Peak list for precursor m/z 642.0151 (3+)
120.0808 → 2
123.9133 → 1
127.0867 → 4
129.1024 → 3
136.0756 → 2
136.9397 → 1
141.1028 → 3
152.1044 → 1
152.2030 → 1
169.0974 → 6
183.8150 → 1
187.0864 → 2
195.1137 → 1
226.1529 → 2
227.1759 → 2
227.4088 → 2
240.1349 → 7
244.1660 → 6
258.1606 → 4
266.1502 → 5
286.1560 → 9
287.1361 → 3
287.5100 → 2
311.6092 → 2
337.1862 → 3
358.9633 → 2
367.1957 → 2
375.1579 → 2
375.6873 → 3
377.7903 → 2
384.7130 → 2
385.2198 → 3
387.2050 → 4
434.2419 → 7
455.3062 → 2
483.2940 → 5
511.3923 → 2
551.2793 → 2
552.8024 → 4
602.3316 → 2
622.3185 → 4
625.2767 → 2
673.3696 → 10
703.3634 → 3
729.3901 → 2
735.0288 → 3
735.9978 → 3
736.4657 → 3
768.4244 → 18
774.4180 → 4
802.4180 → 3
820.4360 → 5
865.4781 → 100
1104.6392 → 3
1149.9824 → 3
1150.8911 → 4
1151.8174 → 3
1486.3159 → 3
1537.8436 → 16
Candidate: VWTPPAPAPAAPPSTPAAPK 90%
Formula: C91H138N22O24
Precursor mass error: -1.0 ppm
Explained intensity: 69%
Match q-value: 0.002
Taxon: Homo sapiens
Fragment assignments: 244.17 y2 | 483.29 y5 | 768.42 y8 | 384.71 y8(2+) | 865.48 y9 | 552.80 y12(2+) | 1537.84 y17 | 286.16 b2 | 387.21 b3 | 820.44 b8 | 129.10 y1-H2O | 802.42 b8-H2O | 258.16 a2 | 141.10 internal PA-CO | 169.10 internal PA | 195.11 internal PP | 240.13 internal APA | 266.15 internal PPA | 337.19 internal PAPA | 367.20 internal TPPA | 434.24 internal PPAPA | 551.28 internal PPSTPA

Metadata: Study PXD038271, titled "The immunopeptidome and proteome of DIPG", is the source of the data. Sample from Homo sapiens. Cell pellets lysed in IGEPAL buffer; serial immunoaffinity capture (BB7.2 then W6/32); acid elution, 5 kDa filter, C18 desalting, iRT spike; nanoLC-MS/MS on Q Exactive Plus, DDA, HCD. Conditions of this sample: strain: SU-DIPG38; material: cultured cells; health: diffuse intrinsic pontine glioma; medium: tumor stem medium; extract: HLA-A2 peptide pull-down (BB7.2); method: Q Exactive Plus, nanoLC-MS/MS DDA. A protease was not used on the sample before the peptides were measured.